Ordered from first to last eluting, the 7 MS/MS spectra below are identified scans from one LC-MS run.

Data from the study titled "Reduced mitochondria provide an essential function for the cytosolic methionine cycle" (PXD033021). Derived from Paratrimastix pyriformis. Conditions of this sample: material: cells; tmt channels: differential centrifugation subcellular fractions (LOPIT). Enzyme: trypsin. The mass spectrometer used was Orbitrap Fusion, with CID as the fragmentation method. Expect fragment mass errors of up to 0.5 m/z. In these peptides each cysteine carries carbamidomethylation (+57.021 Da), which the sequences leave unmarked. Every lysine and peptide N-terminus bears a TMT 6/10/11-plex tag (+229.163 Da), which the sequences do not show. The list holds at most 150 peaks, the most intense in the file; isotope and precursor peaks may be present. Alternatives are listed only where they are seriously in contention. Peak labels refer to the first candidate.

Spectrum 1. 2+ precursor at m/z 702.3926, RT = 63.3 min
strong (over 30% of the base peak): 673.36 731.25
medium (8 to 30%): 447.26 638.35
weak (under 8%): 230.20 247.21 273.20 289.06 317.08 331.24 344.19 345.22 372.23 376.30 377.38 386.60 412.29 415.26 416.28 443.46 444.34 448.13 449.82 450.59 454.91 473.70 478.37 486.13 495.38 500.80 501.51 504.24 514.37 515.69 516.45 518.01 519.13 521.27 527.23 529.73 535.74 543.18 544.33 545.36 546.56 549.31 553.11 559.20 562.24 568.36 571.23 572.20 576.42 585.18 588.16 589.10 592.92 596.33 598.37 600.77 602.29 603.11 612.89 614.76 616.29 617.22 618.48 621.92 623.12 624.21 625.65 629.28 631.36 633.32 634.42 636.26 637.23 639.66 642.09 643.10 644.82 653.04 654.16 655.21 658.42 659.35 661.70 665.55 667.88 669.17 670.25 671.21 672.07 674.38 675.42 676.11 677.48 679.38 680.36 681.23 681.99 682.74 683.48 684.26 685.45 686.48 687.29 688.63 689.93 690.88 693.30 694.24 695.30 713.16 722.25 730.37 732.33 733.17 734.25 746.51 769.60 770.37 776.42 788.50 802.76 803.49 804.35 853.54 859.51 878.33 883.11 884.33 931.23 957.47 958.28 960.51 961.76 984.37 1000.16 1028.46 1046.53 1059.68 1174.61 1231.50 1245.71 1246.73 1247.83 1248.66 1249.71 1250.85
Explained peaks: y1 +K (376.30), y2 +A (447.26), y4 +PE (673.36), y5 +D (788.50), y6 +A (859.51), y7 +T (960.51), y8 +V (1059.68), b1 +D (345.22), b2 +V (444.34), b3 +T (545.36), b4 +A (616.29), b5 +D (731.25), b7 +PE (957.47), a2 (416.28), y1+i (377.38), y2+i (448.13), b3+i (546.56), b4+i (617.22), y4+i (674.38), b5+i (732.33), b7+i (958.28)
Leading candidate: DVTADPEAK [high, 99%]
Elemental formula: C55[13C]8H104N12[15N]2O21
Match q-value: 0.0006
Order not fixed by the main ion series: P6-E7

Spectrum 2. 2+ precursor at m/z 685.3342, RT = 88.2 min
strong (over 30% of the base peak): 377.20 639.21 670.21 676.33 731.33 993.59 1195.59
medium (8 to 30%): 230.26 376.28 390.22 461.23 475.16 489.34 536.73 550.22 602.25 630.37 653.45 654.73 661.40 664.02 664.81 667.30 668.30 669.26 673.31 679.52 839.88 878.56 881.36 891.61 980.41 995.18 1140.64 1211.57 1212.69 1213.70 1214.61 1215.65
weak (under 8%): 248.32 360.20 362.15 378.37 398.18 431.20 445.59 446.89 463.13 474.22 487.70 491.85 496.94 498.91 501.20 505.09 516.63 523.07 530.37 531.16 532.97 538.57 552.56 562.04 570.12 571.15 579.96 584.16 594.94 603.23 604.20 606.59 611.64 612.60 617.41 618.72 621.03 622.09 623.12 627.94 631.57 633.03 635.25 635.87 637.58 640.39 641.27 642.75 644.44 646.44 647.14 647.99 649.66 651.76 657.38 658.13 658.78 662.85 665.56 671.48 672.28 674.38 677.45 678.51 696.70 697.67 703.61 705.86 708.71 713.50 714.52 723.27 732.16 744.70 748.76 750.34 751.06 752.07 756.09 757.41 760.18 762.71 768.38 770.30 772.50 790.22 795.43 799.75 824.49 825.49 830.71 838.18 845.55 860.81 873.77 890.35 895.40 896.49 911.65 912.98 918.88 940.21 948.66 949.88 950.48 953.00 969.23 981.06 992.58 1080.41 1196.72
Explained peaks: y3 +SDR (377.20), y5 +FD (639.21), y6 +E (768.38), y7 +L (881.36), y8 +V (980.41), b1 +C (390.22), b2 +V (489.34), b3 +L (602.25), b4 +E (731.33), b5 +F (878.56), b6 +D (993.59), b8 +SD (1195.59), y4-18 (474.22), y4-17 (475.16), y6-18 (750.34), b4-18 (713.50), a2 (461.23), precursor-18^2 (676.33), y3+i (378.37), b3+i (603.23), y5+i (640.39), b4+i (732.16), b8+i (1196.72)
Leading candidate: CVLEFDSDR [high, 99%]
Elemental formula: C55[13C]4H93N14[15N]O20S
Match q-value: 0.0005
Order not fixed by the main ion series: S7-D8

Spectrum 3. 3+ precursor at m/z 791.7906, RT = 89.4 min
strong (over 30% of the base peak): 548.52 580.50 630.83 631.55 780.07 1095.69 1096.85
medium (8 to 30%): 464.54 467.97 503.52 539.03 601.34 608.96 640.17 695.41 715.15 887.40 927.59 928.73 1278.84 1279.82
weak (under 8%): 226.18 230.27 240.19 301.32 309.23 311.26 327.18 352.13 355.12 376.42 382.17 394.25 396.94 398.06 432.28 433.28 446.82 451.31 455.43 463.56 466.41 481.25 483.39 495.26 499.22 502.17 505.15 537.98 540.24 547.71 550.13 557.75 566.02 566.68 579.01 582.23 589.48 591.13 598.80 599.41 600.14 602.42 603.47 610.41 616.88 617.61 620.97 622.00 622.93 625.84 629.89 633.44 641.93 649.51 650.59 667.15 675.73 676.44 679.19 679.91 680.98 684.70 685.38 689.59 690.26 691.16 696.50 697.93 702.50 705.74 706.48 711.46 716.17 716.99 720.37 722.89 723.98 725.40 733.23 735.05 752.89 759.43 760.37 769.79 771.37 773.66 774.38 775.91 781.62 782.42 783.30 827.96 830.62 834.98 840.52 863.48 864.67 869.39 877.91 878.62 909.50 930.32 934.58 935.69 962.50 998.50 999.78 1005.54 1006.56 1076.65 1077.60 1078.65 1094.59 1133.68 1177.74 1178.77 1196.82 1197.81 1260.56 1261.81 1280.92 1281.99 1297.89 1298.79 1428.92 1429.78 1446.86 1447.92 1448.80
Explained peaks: y4 (601.34), y5 +T (702.50), y7 +PQ (927.59), y7^2 (464.54), y9 +PA (1095.69), y9^2 (548.52), y10 +T (1196.82), y10^2 (598.80), y11^2 +T (649.51), b5 (695.41), b8^2 +PAA (467.97), b9 +A (1005.54), b9^2 (503.52), b10 +A (1076.65), b10^2 (539.03), b11^2 +T (589.48), b12 +T (1278.84), b12^2 (640.17), b14 +PA (1446.86), b14^2 (723.98), b17^2 +PQT (887.40), y9-18 (1077.60), y11-18 (1279.82), b11-18^2 (580.50), b12-18^2 (630.83), b14-18^2 (715.15), y4+i (602.42), b5+i (696.50), y7+i (928.73), b9+i (1006.56), y10+i (1197.81), y11-18+i (1280.92)
Leading candidate: APTPVPAAAATTPAPQTPAGK [high, 99%]
Elemental formula: C101[13C]8H179N25[15N]2O31
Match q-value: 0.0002
Order not fixed by the main ion series: A1-V5, P6-A8, P13-A14, P15-Q16, P18-K21

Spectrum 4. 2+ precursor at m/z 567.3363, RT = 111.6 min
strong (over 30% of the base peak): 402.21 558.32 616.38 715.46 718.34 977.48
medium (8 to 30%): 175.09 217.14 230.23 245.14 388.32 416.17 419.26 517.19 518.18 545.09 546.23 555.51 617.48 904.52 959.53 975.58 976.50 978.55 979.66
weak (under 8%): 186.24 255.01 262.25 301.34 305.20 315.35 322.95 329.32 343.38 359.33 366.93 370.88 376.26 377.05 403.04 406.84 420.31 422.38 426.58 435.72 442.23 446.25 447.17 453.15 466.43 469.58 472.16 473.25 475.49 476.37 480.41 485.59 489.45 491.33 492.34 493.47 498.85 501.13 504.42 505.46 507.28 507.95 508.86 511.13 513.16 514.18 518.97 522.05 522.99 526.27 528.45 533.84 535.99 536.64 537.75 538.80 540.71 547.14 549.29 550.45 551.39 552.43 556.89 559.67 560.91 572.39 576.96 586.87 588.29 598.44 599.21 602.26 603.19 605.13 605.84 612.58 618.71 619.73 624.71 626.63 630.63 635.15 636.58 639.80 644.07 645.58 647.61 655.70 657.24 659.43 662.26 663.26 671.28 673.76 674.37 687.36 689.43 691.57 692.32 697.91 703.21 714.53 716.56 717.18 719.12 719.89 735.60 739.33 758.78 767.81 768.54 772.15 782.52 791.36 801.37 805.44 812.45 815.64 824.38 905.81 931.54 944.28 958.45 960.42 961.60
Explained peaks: y1 +R (175.09), y3 +PF (419.26), y6 +TVV (718.34), b1 +W (416.17), b2 +T (517.19), b3 +V (616.38), b4 +V (715.46), b5 +P (812.45), b6 +F (959.53), y3-17 (402.21), b3-18 (598.44), a1 (388.32), a3 (588.29), precursor-18^2 (558.32), y3-17+i (403.04), y3+i (420.31), b4+i (716.56), b6+i (960.42)
Leading candidate: WTVVPFR [high, 98%]
Elemental formula: C53[13C]4H85N12[15N]O11
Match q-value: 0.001
Order not fixed by the main ion series: none

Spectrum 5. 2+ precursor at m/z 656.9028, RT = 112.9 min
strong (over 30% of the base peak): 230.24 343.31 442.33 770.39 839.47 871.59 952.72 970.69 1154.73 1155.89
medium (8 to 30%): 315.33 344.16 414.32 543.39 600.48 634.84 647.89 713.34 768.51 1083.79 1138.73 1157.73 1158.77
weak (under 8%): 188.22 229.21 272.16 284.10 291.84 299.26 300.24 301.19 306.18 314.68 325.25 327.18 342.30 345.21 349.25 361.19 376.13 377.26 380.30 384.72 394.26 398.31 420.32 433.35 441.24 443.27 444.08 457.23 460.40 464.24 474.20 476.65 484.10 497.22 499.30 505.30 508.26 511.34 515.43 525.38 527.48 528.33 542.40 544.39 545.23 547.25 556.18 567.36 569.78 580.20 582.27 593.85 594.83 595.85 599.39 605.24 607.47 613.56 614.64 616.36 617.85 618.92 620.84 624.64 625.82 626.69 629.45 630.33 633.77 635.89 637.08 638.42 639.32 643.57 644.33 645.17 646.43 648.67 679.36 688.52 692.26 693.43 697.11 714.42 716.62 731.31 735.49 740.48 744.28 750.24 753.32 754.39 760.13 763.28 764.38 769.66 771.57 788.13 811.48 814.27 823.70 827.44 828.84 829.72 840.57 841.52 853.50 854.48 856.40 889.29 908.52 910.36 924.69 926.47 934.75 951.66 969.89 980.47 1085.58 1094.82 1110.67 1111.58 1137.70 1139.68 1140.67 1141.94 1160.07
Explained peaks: y2 +WR (361.19), y3 +L (474.20), y4 +A (545.23), y5 +A (616.36), y6 +P (713.34), y7 +G (770.39), y8 +T (871.59), y9 +V (970.69), b1 +L (343.31), b2 +V (442.33), b3 +T (543.39), b4 +G (600.48), b6 +PA (768.51), b7 +A (839.47), b8 +L (952.72), b9 +W (1138.73), y3-17 (457.23), y4-17 (528.33), y8-18 (853.50), b3-18 (525.38), b4-18 (582.27), b5-18 (679.36), b8-18 (934.75), a1 (315.33), a2 (414.32), a3 (515.43), a8 (924.69), precursor-18^2 (647.89), b2+i (443.27), b3+i (544.39), y6+i (714.42), b6+i (769.66), y7+i (771.57), b7+i (840.57), b9+i (1139.68)
Leading candidate: LVTGPAALWR [high, 99%]
Elemental formula: C59[13C]4H102N15[15N]O14
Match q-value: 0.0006
Order not fixed by the main ion series: none

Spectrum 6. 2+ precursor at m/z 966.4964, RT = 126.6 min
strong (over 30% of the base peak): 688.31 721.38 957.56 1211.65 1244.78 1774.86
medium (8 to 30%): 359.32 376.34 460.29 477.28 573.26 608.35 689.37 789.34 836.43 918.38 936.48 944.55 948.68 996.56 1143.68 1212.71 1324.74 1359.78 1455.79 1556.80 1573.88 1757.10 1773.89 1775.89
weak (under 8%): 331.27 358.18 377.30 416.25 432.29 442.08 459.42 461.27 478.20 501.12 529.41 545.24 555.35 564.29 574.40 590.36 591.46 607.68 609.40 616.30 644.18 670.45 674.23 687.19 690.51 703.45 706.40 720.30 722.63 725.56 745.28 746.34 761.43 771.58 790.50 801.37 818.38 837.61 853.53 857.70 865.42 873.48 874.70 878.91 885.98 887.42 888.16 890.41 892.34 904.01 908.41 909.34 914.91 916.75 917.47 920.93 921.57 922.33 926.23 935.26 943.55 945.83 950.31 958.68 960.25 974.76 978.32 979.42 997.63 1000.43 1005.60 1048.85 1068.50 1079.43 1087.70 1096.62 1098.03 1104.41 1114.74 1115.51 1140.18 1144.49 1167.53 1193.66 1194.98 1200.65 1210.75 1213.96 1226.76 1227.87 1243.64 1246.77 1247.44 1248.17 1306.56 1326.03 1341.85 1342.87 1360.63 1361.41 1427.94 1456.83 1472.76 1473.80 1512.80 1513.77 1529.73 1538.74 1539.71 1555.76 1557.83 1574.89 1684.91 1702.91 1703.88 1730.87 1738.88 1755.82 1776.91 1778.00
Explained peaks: y1 +K (376.34), y2 +T (477.28), y3 +M (608.35), y4 +I (721.38), y5 +D (836.43), y6 +C (996.56), y7 +F (1143.68), y8 +T (1244.78), y9 +D (1359.78), y10 +L (1472.76), y11 +T (1573.88), b1 +E (359.32), b2 +T (460.29), b3 +L (573.26), b4 +D (688.31), b5 +T (789.34), b6 +F (936.48), b7 +C (1096.62), b8 +D (1211.65), b9 +I (1324.74), b10 +M (1455.79), b11 +T (1556.80), y3-18 (590.36), y4-18 (703.45), y5-18 (818.38), y8-18 (1226.76), b3-18 (555.35), b4-18 (670.45), b5-18 (771.58), b6-18 (918.38), b8-18 (1193.66), b11-18 (1538.74), a1 (331.27), a2 (432.29), precursor-18^2 (957.56), y1+i (377.30), b2+i (461.27), y2+i (478.20), b3+i (574.40), y3+i (609.40), b4+i (689.37), b5+i (790.50), y5+i (837.61), y6+i (997.63), y7+i (1144.49), b8+i (1212.71), y8-18+i (1227.87), y9+i (1360.63), b10+i (1456.83), y10+i (1473.80), b11-18+i (1539.71), b11+i (1557.83), y11+i (1574.89)
Leading candidate: ETLDTFCDIMTK [high, 99%]
Elemental formula: C78[13C]8H140N16[15N]2O27S2
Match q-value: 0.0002
Order not fixed by the main ion series: none

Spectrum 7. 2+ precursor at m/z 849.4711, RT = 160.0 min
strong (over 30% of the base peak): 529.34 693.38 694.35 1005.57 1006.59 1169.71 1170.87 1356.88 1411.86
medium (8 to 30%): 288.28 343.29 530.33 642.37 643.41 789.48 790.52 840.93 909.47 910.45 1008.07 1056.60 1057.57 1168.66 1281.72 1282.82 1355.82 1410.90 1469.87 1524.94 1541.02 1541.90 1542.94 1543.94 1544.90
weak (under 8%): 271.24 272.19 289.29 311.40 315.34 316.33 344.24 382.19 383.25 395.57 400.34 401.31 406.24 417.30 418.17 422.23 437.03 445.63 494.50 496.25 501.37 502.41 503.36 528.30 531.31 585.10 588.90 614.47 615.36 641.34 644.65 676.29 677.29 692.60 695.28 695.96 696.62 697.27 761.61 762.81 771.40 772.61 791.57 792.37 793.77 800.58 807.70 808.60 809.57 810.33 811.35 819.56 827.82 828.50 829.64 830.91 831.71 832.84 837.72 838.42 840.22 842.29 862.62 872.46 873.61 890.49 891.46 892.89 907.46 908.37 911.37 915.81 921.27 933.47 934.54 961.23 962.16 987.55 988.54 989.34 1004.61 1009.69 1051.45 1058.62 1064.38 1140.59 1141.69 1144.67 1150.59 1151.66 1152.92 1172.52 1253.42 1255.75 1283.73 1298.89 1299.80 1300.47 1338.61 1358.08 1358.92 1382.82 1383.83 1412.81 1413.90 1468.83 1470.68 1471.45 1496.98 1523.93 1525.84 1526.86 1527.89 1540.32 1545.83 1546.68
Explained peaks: y2 +LR (288.28), y4 +LE (530.33), y5 +Y (693.38), y7 +TD (909.47), y8 +F (1056.60), y9 +L (1169.71), y11 +GE (1355.82), b1 +L (343.29), b2 +G (400.34), b3 +E (529.34), b4 +L (642.37), b5 +F (789.48), b6 +T (890.49), b7 +D (1005.57), b8 +Y (1168.66), b9 +L (1281.72), b10 +E (1410.90), b11 +L (1523.93), y2-17 (271.24), y5-17 (676.29), y7-18 (891.46), b2-18 (382.19), b7-18 (987.55), a1 (315.34), a3 (501.37), a4 (614.47), a5 (761.61), b2-18+i (383.25), b2+i (401.31), y4+i (531.31), b4+i (643.41), y5-17+i (677.29), y9+i (1170.87)
Leading candidate: LGELFTDYLELR [high, 99%]
Elemental formula: C76[13C]4H125N16[15N]O23
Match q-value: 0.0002
Order not fixed by the main ion series: none